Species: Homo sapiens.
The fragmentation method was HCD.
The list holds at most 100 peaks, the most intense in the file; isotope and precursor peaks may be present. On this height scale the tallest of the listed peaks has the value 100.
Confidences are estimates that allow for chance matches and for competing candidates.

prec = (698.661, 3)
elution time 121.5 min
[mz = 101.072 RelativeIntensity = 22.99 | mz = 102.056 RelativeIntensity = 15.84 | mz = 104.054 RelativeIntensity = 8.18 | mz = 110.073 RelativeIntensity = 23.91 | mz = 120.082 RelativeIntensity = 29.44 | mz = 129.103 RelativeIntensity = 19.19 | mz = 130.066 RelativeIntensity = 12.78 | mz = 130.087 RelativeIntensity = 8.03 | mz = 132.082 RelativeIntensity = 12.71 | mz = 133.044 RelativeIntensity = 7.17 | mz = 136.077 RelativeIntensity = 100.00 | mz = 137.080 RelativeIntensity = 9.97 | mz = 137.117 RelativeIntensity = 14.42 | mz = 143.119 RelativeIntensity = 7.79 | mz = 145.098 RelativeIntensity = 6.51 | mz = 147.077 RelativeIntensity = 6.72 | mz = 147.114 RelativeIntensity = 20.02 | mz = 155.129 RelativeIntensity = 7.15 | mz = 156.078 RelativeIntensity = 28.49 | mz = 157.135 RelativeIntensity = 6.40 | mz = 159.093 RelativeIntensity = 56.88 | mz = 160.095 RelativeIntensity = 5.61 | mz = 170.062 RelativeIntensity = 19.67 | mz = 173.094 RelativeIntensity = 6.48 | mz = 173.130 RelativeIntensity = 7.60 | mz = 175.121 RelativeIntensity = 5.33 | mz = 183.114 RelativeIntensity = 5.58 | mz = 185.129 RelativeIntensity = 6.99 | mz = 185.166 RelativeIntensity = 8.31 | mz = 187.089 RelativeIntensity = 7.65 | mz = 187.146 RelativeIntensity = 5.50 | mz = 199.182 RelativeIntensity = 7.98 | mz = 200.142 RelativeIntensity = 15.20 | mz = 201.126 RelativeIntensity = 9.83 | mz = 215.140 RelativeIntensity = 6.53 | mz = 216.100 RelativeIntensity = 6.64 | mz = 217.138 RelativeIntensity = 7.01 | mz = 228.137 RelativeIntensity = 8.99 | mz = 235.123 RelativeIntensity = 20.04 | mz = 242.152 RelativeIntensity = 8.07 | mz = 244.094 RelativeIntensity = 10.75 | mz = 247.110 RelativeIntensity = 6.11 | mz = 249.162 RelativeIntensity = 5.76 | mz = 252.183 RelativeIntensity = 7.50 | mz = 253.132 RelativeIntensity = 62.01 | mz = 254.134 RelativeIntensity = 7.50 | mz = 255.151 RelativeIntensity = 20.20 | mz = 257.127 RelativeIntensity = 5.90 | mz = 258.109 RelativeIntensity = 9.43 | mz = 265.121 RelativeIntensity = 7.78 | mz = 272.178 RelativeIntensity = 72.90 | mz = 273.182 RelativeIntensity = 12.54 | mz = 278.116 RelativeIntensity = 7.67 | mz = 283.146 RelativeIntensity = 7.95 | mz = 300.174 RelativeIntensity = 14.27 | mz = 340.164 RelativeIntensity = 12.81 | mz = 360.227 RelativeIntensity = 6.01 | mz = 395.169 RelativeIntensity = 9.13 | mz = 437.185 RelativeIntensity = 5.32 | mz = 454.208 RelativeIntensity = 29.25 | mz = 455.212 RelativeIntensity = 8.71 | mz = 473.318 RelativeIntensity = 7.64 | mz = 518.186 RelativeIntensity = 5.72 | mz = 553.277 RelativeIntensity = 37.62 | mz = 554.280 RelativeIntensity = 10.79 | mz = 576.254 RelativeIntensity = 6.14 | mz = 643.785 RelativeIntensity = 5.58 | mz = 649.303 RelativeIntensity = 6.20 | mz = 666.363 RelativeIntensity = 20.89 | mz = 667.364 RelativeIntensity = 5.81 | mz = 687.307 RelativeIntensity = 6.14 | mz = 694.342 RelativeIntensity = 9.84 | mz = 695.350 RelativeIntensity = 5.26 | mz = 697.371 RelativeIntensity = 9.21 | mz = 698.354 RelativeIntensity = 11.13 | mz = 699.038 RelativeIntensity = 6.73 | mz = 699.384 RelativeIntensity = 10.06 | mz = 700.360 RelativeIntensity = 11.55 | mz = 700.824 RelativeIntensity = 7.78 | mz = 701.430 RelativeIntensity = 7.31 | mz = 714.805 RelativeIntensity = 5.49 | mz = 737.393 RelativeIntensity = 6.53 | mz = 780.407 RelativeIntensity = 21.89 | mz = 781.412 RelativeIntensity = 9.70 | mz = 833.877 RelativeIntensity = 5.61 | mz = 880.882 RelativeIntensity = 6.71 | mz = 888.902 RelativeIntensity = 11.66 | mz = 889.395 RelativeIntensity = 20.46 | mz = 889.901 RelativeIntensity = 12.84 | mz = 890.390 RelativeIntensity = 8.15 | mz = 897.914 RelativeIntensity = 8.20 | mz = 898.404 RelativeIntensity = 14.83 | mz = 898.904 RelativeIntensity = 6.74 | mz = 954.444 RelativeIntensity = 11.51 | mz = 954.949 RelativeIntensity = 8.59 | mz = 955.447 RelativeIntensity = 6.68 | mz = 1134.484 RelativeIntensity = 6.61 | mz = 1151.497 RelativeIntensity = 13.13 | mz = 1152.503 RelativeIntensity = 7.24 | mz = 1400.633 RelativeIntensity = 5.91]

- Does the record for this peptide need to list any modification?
  Yes, the following: carbamidomethylation on C8.

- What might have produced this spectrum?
  WIQEHPEC[Carbamidomethyl]AYNLVNSPH [0.99]

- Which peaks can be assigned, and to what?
  101.072: immonium Q
102.056: immonium E
110.073: immonium H
133.044: immonium C(cam)
136.077: immonium Y
137.080: immonium Y isotope
156.078: y_1
159.093: immonium W
160.095: immonium W isotope
200.142: internal NL-CO
228.137: internal NL
235.123: y_2-H2O
242.152: internal IQ
253.132: y_2
254.134: y_2 isotope
258.109: internal QE
272.178: a_2
273.182: a_2 isotope
278.116: internal YN
300.174: b_2
340.164: y_3
395.169: internal QEH
437.185: y_4-NH3
454.208: y_4
455.212: y_4 isotope
553.277: y_5
554.280: y_5 isotope
576.254: b_9++
643.785: y_11-NH3++
666.363: y_6
667.364: y_6 isotope
694.342: b_5
695.350: b_5 isotope
700.824: y_12++
714.805: b_11++
780.407: y_7
781.412: y_7 isotope
833.877: y_14++
888.902: y_15-H2O++
889.395: y_15-NH3++
889.901: y_15-NH3++ isotope
897.914: y_15++
954.444: y_16++
954.949: y_16++ isotope
955.447: y_16++ 2nd isotope
1134.484: b_9-NH3
1151.497: b_9
1152.503: b_9 isotope
1400.633: y_12

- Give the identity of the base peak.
  m/z 136.077 is labelled immonium Y, which refers to the immonium ion of tyrosine.